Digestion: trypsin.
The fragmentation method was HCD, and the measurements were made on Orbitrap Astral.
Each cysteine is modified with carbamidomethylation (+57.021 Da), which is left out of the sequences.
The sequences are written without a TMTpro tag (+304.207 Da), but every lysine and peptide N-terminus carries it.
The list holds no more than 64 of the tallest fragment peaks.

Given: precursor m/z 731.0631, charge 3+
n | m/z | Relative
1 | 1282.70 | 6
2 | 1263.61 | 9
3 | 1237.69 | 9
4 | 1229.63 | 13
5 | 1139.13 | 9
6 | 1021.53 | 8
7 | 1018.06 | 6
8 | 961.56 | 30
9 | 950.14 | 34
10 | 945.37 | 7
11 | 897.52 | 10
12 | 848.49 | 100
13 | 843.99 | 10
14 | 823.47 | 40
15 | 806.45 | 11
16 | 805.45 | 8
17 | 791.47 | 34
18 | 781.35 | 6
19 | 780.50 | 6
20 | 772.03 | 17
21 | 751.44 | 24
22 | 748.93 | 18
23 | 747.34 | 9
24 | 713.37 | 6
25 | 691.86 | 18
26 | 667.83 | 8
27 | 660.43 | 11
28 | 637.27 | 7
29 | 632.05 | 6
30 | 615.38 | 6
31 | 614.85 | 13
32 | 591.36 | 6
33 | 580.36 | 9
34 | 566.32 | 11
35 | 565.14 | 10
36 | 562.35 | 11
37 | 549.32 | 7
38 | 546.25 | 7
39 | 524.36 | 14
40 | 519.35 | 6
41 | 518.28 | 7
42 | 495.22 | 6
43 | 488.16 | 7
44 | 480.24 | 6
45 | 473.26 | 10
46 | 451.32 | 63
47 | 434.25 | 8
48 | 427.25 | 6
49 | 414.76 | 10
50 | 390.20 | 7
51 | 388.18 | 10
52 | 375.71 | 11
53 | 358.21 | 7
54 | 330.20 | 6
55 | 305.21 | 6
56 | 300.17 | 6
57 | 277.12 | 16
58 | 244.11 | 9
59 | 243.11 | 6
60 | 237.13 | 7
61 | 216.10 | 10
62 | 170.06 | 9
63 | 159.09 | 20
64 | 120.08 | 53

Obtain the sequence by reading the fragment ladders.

The precursor, m/z 731.0631 with charge state 3+, has neutral mass 2190.167 Da.

y fragments, read from the C-terminus, starting with one water and one proton (19.018):
y1 451.32: +432.30 = K(+304.21)
y2 580.36: +129.04 = E
y4 823.47: +243.11 = a gap, perhaps G + W
Last y -> MH+ (whole peptide): 1367.70 = a gap of unknown composition

b-ion series, N-terminus onward, starting at 1.007 (a proton):
b1 434.25: +433.24 = E with the terminal +304.21
b3 660.43: +226.18 = a mass that would fit L/I + L/I
b4 791.47: +131.04 = M
b5 848.49: +57.02 = G
b6 961.56: +113.07 = L/I
b8 1237.69: +276.13 = a gap, perhaps E + F, or L/I + Y

The complement of y 823.47 lies 131.02 from b 1237.69: M

Sequence with mass gaps: E(226.18 Da)MGL(276.13 Da)M(243.11 Da)EK. I and L are not distinguished.

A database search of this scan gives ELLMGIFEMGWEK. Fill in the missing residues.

226.18 = LL (calculated 226.168)
276.13 = FE (calculated 276.111)
243.11 = GW (calculated 243.101)
Peptide mass: 2190.171 Da (calculated).

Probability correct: 0.99
Explained peaks: 120.08 is immonium F; 159.09 is immonium W; 244.11 is internal-GW; 305.21 is intact tag; 390.20 is internal-IFE; 434.25 is b1; 451.32 is y1; 519.35 is a2; 562.35 is y2-H2O; 580.36 is y2; 660.43 is b3; 691.86 is y9-H2O++; 791.47 is b4; 805.45 is y4-H2O; 806.45 is y4-NH3; 823.47 is y4; 848.49 is b5; 961.56 is b6; 1237.69 is b8